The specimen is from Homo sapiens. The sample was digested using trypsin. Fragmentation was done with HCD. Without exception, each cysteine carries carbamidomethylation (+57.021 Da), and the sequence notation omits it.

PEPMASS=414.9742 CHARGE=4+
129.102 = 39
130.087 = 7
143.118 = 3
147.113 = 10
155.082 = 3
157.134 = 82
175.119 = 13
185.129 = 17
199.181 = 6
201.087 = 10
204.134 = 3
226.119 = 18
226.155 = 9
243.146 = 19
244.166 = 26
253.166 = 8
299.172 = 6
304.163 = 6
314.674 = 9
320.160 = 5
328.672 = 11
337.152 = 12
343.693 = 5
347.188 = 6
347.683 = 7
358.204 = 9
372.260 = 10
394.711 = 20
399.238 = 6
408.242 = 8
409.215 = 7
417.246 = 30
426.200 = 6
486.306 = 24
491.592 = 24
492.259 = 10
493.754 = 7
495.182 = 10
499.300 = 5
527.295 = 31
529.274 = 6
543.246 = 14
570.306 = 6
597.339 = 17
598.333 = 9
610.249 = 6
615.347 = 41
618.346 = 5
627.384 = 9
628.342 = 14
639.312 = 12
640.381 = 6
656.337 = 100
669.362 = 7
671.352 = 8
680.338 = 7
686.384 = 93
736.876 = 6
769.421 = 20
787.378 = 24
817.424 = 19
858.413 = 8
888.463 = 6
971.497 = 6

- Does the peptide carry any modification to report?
  No modifications to list.

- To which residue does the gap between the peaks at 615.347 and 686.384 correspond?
  Subtraction gives 71.037, which matches the residue mass of alanine (A) (71.037).

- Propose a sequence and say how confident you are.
  1. ALIREQEMAENKPK [0.99]

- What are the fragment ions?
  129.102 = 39 y1-H2O
130.087 = 7 y1-NH3
143.118 = 3 n/a
147.113 = 10 y1
155.082 = 3 n/a
157.134 = 82 a2
175.119 = 13 n/a
185.129 = 17 b2
199.181 = 6 n/a
201.087 = 10 AE internal
204.134 = 3 n/a
226.119 = 18 n/a
226.155 = 9 y2-H2O
243.146 = 19 NK internal
244.166 = 26 y2
253.166 = 8 n/a
299.172 = 6 y5-H2O²⁺
304.163 = 6 n/a
314.674 = 9 n/a
320.160 = 5 n/a
328.672 = 11 n/a
337.152 = 12 n/a
343.693 = 5 y6²⁺
347.188 = 6 n/a
347.683 = 7 n/a
358.204 = 9 n/a
372.260 = 10 y3
394.711 = 20 n/a
399.238 = 6 IRE internal
408.242 = 8 n/a
409.215 = 7 y7²⁺
417.246 = 30 n/a
426.200 = 6 n/a
486.306 = 24 y4
491.592 = 24 y12³⁺
492.259 = 10 n/a
493.754 = 7 n/a
495.182 = 10 n/a
499.300 = 5 n/a
527.295 = 31 IREQ internal
529.274 = 6 n/a
543.246 = 14 n/a
570.306 = 6 n/a
597.339 = 17 y5-H2O
598.333 = 9 n/a
610.249 = 6 n/a
615.347 = 41 y5
618.346 = 5 n/a
627.384 = 9 n/a
628.342 = 14 n/a
639.312 = 12 n/a
640.381 = 6 n/a
656.337 = 100 n/a
669.362 = 7 y6-NH3
671.352 = 8 n/a
680.338 = 7 y11²⁺
686.384 = 93 y6
736.876 = 6 y12²⁺
769.421 = 20 n/a
787.378 = 24 n/a
817.424 = 19 y7
858.413 = 8 n/a
888.463 = 6 n/a
971.497 = 6 b8

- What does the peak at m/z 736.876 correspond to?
  At m/z 736.876 the ion is y12²⁺, which denotes the last 12 residues (IREQEMAENKPK), charge 2+.

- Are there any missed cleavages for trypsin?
  Number missed: 1, directly after R4.

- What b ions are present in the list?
  b2 and b8.

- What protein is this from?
  Prospero homeobox protein 1 (PROX1, Q92786), residues 313 to 326.